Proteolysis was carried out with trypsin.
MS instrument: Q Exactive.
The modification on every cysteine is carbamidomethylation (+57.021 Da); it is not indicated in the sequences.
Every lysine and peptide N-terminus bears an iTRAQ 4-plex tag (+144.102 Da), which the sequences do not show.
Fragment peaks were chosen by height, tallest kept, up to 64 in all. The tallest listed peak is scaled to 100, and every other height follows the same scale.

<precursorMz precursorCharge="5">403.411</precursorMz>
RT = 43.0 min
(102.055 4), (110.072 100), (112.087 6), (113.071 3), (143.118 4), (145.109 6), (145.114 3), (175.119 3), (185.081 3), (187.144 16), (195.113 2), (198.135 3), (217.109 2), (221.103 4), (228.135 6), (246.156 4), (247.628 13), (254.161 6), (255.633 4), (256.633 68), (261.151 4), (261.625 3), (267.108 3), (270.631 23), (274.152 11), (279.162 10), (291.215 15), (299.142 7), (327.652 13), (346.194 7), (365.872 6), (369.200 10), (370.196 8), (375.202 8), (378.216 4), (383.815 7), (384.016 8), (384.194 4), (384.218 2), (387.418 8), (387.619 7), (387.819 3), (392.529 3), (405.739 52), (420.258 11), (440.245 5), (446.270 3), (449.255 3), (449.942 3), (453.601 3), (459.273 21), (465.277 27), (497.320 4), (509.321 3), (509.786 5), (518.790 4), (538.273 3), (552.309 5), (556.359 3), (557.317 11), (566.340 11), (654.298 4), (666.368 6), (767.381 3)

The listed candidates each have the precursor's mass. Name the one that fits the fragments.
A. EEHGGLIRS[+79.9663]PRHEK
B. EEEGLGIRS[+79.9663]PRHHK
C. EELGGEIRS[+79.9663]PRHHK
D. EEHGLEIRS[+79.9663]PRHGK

Candidate A, EEHGGLIRS[+79.9663]PRHEK. b and y ions that find a matching peak: 14 for A, 2 for B, 2 for C and 5 for D.

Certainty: high
Marked peaks:
imm. H	110.072
y5(2+)	405.739
b3(2+)	270.631
y1	291.215
b5(2+)	327.652
b1	274.152
y3	557.317
y2	420.258
y3(2+)	279.162
precursor-98(5+) M+1	384.016
a2	375.202
b4(2+)	299.142
precursor-98(5+)	383.815
b8(3+)	346.194
imm. R-17	112.087
int. PR	254.161
whole tag	145.109
int. GGL	228.135
b8-18(2+)	509.786
a1	246.156
b5	654.298
b8(2+)	518.790
b6(2+)	384.194
imm. E	102.055
int. EH	267.108
b3-18(2+)	261.625
b6	767.381
precursor-98(5+) M+2	384.218